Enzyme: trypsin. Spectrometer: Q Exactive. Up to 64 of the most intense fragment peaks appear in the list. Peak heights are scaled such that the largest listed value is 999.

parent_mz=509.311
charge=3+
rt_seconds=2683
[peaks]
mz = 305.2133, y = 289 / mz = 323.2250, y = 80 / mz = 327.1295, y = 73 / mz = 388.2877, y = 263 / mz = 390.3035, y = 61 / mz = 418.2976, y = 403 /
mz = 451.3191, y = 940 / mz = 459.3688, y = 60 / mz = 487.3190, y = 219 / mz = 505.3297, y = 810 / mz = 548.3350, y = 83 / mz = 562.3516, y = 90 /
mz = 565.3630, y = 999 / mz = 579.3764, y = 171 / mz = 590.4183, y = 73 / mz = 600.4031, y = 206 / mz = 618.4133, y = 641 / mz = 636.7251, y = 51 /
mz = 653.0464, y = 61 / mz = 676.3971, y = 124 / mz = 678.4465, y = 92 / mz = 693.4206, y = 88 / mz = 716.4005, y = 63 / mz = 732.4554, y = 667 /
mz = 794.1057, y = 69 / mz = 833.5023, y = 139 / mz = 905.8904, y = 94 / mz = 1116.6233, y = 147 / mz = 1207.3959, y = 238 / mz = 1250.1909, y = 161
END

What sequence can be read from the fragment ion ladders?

At charge 3+, a precursor m/z of 509.311 gives a neutral mass of 1524.911 Da.

y ladder from the C-terminus, baseline water + proton = 19.018:
y1 451.3191: +432.3013 = K(+304.21)
y2 565.3630: +114.0439 = N
y3 693.4206: +128.0576 = Q
From the last y ion to the whole peptide (MH+): 832.50 = a gap, not read here

b ladder (N-terminus first), start = proton (1.007):
b1 418.2976: +417.2903 = L/I with the terminal +304.21
b2 505.3297: +87.0321 = S
b3 618.4133: +113.0836 = L/I
b4 732.4554: +114.0421 = N
b5 833.5023: +101.0469 = T
From the final b ion to the whole peptide (MH+ minus water): 674.41 = a gap, not read here

The peptide in the match is [TMTpro]-LSINTQNK[TMTpro], at 1524.912 Da by calculation. Caveat: nothing in these steps tells L from I.

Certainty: 0.99
Peak annotations: 305.2133 whole tag | 390.3035 a1 | 418.2976 b1 | 451.3191 y1 | 487.3190 b2-18 | 505.3297 b2 | 548.3350 y2-17 | 565.3630 y2 | 590.4183 a3 | 600.4031 b3-18 | 618.4133 b3 | 676.3971 y3-17 | 693.4206 y3 | 732.4554 b4 | 833.5023 b5